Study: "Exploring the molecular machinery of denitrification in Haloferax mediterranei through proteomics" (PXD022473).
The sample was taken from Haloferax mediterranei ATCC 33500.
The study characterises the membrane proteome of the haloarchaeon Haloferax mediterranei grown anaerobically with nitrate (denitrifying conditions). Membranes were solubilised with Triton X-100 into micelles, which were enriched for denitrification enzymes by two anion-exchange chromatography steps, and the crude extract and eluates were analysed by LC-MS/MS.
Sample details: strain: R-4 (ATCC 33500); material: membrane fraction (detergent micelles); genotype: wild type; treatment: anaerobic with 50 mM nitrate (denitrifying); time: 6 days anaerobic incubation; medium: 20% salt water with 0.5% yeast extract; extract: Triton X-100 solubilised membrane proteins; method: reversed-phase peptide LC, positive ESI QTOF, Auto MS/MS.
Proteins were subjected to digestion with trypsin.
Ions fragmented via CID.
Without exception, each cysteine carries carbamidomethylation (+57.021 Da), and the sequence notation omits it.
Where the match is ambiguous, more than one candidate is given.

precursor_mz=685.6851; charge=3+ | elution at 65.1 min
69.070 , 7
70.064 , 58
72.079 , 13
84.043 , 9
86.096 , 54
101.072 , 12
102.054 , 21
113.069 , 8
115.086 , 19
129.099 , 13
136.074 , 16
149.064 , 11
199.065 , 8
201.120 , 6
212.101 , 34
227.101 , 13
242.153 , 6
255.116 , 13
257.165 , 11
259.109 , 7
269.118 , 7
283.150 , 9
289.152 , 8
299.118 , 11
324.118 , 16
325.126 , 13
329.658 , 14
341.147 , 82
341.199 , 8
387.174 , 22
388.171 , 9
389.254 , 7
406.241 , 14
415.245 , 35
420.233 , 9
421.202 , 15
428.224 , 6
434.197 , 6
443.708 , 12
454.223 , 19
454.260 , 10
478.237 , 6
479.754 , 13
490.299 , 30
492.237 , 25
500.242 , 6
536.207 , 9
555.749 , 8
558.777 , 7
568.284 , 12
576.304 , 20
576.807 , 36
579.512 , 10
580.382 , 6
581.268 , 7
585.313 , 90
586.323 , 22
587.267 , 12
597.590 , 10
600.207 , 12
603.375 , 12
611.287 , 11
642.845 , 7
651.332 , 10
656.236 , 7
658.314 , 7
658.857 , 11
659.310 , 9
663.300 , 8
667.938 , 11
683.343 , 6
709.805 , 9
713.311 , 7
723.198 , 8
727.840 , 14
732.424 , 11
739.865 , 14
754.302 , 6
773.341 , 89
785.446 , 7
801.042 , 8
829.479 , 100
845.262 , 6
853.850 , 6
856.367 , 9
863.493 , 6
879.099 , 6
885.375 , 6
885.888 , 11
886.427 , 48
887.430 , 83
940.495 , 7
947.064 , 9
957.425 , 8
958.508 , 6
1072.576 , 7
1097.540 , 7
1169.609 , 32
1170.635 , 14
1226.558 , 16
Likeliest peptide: DRLDSADIPNEPELTTIR
Match probability: 99%
PTMs: none; Formula: C86H143N25O33; Error: +2.7 ppm; Share of listed intensity explained: 56%; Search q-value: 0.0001; Protein: Stress response protein (usp, I3R8Y2); Taxon: Haloferax mediterranei; Measured neutral mass: 2054.033 Da
Identified fragments: {"389.254": "y3 +TIR", "490.299": "y4 +T", "603.375": "y5 +L", "732.424": "y6 +E", "829.479": "y7 +P", "415.245": "y7²⁺", "958.508": "y8 +E", "1072.576": "y9 +N", "1169.609": "y10 +P", "585.313": "y10²⁺", "500.242": "b4", "587.267": "b5 +S", "658.314": "b6 +A", "329.658": "b6²⁺", "773.341": "b7 +D", "387.174": "b7²⁺", "886.427": "b8 +I", "443.708": "b8²⁺", "492.237": "b9²⁺ +P", "1097.540": "b10 +N", "1226.558": "b11 +E", "406.241": "y7-H2O²⁺", "940.495": "y8-H2O", "576.304": "y10-H2O²⁺", "576.807": "y10-NH3²⁺", "212.101": "int PN", "227.101": "int EP", "341.147": "int PNE", "70.064": "imm P", "84.043": "imm E-H2O", "86.096": "imm L/I", "102.054": "imm E"}